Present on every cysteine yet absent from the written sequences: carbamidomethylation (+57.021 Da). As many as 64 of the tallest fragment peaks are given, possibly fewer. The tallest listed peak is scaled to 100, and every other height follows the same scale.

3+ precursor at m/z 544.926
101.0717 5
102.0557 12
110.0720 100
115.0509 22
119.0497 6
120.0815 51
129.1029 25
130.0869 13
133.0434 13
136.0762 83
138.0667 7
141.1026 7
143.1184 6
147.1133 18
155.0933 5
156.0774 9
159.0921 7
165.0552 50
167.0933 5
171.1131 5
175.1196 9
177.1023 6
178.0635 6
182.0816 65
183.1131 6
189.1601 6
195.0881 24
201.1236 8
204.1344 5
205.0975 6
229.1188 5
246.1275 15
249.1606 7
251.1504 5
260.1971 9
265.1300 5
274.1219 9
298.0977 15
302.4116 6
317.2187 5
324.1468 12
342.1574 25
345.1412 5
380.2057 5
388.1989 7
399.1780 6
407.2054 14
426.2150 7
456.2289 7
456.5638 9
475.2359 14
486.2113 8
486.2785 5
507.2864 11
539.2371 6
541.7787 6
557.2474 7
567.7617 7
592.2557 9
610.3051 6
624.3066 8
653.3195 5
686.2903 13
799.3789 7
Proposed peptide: FGHGSAELK(+114.04)HCLY
P(correct): 0.99
PTMs: a diglycine remnant of ubiquitin on K9
Elemental formula: C72H105N21O21S
Monoisotopic mass: 1631.7515 Da
Bond coverage: 9 of 12
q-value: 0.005
Protein match: Ectoderm-neural cortex protein 1 (ENC1, O14682)
Position in protein: 379-391
Organism: Homo sapiens
Precursor neutral mass: 1631.756 Da
Peptide ends: one end was not made by the enzyme
Order not shown by the fragments: F1-G2, H10-L12
Peaks accounted for:
110.0720: Imm-H
136.0762: Imm-Y
182.0816: y1
120.0815: Imm-F
342.1574: b3
195.0881: internal-GH
298.0977: internal-HC
246.1275: internal-CL-28
686.2903: b7
133.0434: Imm-C(cam)
102.0557: Imm-E
324.1468: b3-18
274.1219: internal-CL
592.2557: y4
486.2113: b5
557.2474: b6
799.3789: b8
399.1780: b4
205.0975: b2
177.1023: a2
539.2371: b6-18
167.0933: internal-GH-28
653.3195: internal-LK(+114.04)HC
345.1412: internal-GSAE
380.2057: internal-K(+114.04)H

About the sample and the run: The sample originates from Homo sapiens. Sample conditions: strain: U2OS; material: cells; treatment: MG132 (proteasome inhibitor); dose: 10 µM; time: 4 h; medium: DMEM with 10% fetal bovine serum; extract: diGly (K-ε-GG) antibody enrichment; fraction: pool P1. Enzyme: trypsin. Peptides were fragmented with HCD and the spectra were recorded on Q Exactive.